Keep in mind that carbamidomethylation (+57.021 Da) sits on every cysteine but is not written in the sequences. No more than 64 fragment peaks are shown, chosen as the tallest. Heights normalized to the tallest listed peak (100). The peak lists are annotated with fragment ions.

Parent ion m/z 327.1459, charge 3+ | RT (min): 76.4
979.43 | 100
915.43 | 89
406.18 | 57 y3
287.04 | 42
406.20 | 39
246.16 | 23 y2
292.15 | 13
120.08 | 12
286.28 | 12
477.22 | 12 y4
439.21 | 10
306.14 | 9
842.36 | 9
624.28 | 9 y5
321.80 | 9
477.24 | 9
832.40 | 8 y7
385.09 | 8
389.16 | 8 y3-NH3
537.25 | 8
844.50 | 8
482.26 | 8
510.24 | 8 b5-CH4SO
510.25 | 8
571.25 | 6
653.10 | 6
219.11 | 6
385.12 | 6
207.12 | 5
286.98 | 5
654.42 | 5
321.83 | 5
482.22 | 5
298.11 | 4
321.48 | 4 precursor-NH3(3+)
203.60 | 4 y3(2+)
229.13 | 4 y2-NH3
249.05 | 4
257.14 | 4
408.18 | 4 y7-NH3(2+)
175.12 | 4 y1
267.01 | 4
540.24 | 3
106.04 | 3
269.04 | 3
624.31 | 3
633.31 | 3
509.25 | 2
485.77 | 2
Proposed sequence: M[Oxidation]AHFACAR (very high)
Chemical formula: C40H62N14O11S2; Precursor error: -0.5 ppm; Explained intensity: 23%; Bond coverage: 6 of 7; From protein: Methionine--tRNA ligase (metG, A0A438ZGZ2); Taxon: Helicobacter pylori; Precursor neutral mass: 978.416 Da; Stretches of unproven order: A2-H3

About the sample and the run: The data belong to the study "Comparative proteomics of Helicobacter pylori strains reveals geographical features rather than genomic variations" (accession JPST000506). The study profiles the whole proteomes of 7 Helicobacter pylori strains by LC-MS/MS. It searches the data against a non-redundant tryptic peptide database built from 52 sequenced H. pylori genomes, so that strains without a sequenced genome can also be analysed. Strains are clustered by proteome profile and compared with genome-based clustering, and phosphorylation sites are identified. The sample: organism: Helicobacter pylori. Proteins were subjected to digestion with trypsin.